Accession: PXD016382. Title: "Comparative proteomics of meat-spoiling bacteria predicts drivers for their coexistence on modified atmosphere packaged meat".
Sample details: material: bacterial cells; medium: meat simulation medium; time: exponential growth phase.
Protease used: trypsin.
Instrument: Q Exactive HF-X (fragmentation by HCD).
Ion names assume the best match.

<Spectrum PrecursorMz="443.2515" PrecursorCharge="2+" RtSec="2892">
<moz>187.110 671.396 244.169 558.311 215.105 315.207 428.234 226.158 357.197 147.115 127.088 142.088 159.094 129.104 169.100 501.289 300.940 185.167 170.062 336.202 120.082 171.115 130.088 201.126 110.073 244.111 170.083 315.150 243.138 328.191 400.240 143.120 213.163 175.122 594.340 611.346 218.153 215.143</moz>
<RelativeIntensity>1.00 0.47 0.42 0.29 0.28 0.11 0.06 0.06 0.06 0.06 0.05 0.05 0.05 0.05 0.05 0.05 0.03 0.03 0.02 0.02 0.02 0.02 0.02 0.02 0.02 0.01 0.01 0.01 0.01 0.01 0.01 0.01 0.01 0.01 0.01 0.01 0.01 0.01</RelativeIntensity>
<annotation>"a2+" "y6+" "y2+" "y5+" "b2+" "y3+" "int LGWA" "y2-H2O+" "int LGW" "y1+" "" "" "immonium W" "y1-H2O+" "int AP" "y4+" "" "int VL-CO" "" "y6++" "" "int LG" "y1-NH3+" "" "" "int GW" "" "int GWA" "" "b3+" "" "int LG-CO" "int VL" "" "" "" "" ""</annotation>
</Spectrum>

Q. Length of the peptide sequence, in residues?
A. 8 residues.

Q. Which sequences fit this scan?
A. DVLGWAPK
Match probability: 0.99